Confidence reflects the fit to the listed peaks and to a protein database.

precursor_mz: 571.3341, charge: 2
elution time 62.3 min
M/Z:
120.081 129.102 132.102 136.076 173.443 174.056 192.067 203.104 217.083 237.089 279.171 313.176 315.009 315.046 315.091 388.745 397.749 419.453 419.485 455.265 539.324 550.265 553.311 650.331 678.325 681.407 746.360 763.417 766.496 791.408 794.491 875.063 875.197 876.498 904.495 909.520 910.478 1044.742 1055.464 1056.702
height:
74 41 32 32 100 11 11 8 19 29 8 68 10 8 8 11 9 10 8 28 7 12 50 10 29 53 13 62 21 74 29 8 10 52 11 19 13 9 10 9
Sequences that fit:
- RIGPEKIDTL, probability 98%
Modifications: none
Protein match: Galectin-8 (LGALS8, O00214)
Taxon: Homo sapiens
Order not fixed by the main ion series: R1-E5
Marked peaks: 681.41 b6 | 553.31 b5 | 132.10 y1 | 794.49 b7 | 455.27 b8^2 | 766.50 a7 | 909.52 b8 | 388.75 b7-H2O^2 | 397.75 b7^2

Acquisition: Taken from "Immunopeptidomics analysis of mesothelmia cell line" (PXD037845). The sample is from Homo sapiens. Keep in mind that nobody digested this sample with a protease before measuring it. The mass spectrometer used for acquisition was Orbitrap Fusion.